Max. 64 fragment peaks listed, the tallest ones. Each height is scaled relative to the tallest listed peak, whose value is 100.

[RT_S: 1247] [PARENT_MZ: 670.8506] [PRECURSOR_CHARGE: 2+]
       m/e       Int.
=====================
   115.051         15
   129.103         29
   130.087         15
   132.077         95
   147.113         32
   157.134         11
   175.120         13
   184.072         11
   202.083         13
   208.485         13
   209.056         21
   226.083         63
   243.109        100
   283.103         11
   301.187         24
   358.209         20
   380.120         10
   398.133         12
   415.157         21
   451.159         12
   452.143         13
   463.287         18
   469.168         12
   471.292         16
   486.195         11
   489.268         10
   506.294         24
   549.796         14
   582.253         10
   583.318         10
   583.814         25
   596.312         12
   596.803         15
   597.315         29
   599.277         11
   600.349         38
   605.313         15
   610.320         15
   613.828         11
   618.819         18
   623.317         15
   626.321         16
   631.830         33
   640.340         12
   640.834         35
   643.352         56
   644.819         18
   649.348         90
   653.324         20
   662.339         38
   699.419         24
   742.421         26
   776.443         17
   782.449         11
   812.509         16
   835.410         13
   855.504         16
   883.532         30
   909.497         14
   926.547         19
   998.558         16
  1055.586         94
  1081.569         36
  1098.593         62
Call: NQGDALVHSTK[+43.0058]K (90%)
Formula: C55H93N19O20; Explained intensity: 44%; Bond coverage: 8 of 11; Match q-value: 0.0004; Observed mass: 1339.687 Da; Residues the ladder does not order: G3-D4, S9-K11
Marked peaks:
147.113 → y1
506.294 → y4
643.352 → y5
742.421 → y6
855.504 → y7
926.547 → y8
1098.593 → y10
549.796 → y10^2+
613.828 → y11^2+
243.109 → b2
415.157 → b4
486.195 → b5
599.277 → b6
835.410 → b8
129.103 → y1-H2O
130.087 → y1-NH3
301.187 → y2-NH3
489.268 → y4-NH3
626.321 → y5-NH3
1081.569 → y10-NH3
605.313 → y11-NH3^2+
226.083 → b2-NH3
283.103 → b3-NH3
398.133 → b4-NH3
469.168 → b5-NH3
582.253 → b6-NH3
662.339 → prec-NH3^2+

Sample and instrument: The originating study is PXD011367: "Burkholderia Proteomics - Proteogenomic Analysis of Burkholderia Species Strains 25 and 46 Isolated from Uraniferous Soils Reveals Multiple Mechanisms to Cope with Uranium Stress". The sample was obtained from Burkholderia sp. H5.7(2011). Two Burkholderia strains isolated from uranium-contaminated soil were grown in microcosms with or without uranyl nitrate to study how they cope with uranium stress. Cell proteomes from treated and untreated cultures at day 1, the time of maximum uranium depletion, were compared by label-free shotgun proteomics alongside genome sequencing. Experimental condition: strain: SRS-46; genome: SAMN08567954; material: cells; treatment: untreated (no uranium); dose: 0 µM uranium; time: 1 day; medium: 4 M medium with 0.04% yeast extract. Digestion of the proteins employed trypsin. The instrument used was Q Exactive.